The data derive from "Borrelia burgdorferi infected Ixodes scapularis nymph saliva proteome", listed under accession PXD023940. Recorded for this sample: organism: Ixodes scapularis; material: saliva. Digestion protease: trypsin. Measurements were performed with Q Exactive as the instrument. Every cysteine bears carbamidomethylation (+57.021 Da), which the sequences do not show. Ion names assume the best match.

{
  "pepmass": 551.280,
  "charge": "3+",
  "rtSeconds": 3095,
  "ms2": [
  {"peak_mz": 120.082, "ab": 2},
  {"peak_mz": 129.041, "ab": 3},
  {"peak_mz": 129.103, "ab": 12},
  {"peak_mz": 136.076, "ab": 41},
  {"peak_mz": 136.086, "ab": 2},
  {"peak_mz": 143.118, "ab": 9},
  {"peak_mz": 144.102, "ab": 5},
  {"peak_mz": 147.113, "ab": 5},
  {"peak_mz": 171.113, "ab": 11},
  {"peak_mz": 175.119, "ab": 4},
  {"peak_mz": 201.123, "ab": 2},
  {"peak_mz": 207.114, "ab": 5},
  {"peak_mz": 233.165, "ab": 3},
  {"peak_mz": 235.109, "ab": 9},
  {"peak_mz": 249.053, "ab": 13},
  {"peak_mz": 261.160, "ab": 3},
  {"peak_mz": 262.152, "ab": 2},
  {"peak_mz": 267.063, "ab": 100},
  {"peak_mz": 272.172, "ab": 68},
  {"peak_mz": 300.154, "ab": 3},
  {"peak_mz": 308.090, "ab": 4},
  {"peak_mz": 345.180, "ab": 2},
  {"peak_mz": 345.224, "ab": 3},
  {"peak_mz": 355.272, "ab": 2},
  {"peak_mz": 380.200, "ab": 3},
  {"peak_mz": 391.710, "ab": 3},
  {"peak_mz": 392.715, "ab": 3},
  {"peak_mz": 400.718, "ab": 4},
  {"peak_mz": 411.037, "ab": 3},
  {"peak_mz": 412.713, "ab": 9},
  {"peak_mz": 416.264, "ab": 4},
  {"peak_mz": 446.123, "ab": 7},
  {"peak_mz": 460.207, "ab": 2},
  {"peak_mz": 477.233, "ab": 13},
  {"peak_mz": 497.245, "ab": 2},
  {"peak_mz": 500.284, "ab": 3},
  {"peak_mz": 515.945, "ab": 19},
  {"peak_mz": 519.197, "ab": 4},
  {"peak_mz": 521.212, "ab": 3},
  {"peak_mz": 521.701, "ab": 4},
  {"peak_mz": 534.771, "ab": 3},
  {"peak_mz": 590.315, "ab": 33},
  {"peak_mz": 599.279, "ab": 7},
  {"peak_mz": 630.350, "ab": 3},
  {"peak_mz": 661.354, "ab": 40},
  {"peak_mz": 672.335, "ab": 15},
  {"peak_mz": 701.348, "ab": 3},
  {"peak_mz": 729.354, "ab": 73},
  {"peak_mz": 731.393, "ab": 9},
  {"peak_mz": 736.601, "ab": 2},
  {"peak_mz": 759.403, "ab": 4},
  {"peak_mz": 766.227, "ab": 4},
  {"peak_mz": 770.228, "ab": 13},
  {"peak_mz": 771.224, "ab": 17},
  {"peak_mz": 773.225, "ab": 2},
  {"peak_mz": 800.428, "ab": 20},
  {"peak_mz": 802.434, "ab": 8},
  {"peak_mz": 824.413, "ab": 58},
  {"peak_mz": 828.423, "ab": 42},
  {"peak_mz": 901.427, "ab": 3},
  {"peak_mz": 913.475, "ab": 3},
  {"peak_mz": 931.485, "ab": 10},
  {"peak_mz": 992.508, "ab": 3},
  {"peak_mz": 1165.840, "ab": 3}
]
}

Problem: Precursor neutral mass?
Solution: Subtract 1.00728 from the m/z and multiply the result by 3: 1650.818 Da.

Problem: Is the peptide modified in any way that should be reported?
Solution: Nope.

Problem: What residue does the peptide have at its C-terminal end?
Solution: K (lysine).

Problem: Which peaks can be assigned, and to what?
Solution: [(147.113, "y1"), (477.233, "y4"), (590.315, "y5"), (661.354, "y6"), (824.413, "y7"), (412.713, "y7(2+)"), (500.284, "b4"), (672.335, "b6"), (729.354, "b7"), (828.423, "b8"), (129.103, "y1-H2O"), (345.180, "y3-H2O"), (460.207, "y4-NH3"), (800.428, "a8"), (207.114, "internal-YA-CO"), (235.109, "internal-YA"), (136.076, "imm Y")]

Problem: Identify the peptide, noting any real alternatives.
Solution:
1. LRTEGDGVYALNSEK (0.99)
Looks chimeric with: AVEATDVAIGR (2+, m/z 551.30): b2 171.113, y1 175.119, b3 300.154, y3 345.224, y4 416.264, y9 931.485